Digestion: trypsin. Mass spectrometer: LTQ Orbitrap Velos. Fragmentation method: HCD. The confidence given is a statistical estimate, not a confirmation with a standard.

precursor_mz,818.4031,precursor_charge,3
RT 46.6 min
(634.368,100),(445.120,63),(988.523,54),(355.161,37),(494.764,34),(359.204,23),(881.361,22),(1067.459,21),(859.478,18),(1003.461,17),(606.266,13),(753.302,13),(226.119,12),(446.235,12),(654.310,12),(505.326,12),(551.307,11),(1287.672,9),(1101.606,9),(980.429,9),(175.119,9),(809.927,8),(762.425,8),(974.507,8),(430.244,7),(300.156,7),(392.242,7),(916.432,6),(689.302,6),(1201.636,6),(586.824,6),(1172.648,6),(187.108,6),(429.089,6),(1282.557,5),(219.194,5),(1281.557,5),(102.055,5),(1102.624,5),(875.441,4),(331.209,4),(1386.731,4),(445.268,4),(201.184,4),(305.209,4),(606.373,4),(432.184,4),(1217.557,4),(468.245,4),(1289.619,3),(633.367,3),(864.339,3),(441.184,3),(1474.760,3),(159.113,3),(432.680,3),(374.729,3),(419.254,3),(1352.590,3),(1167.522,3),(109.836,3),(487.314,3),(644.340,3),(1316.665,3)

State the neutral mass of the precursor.
First m/z − 1.00728, then × 3: 2452.187 Da.

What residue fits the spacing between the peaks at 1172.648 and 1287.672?
The spacing of 115.024 matches aspartate (D), whose residue mass is 115.027.

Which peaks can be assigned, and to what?
175.119: y(1) +R; 359.204: y(3) +PS; 446.235: y(4) +S; 606.266: y(5) +C[Carbamidomethyl]; 753.302: y(6) +M[Oxidation]; 881.361: y(7) +Q; 441.184: y(7)++; 980.429: y(8) +V; 1067.459: y(9) +S; 1281.557: y(11) +DV; 1352.590: y(12) +A; 392.242: b(1) +[iTRAQ8plex]-S; 505.326: b(2) +L; 634.368: b(3) +E; 859.478: b(5) +PQ; 988.523: b(6) +E; 1101.606: b(7) +I; 1172.648: b(8) +A; 1287.672: b(9) +D; 1386.731: b(10) +V; 689.302: y(6)-CH4SO; 864.339: y(7)-NH3; 432.184: y(7)-H2O++; 916.432: y(8)-CH4SO; 1003.461: y(9)-CH4SO; 1217.557: y(11)-CH4SO; 487.314: b(2)-H2O; 606.373: a(3); 159.113: VS-CO internal; 187.108: VS internal; 226.119: PQ internal; 300.156: IAD internal; 355.161: EPQ internal; 468.245: LEPQ internal; 654.310: PQEIAD internal; 102.055: Imm-E; 305.209: intact tag; 432.680: y(7)-H2O++ isotope; 1102.624: b(7) isotope; 1282.557: y(11) isotope

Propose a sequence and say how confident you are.
[iTRAQ8plex]-SLEPQEIADVSVQM[Oxidation]C[Carbamidomethyl]SPSR
Estimated confidence: 99%

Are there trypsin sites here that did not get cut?
Zero.

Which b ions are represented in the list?
b1, b2, b3, b5, b6, b7, b8, b9 and b10.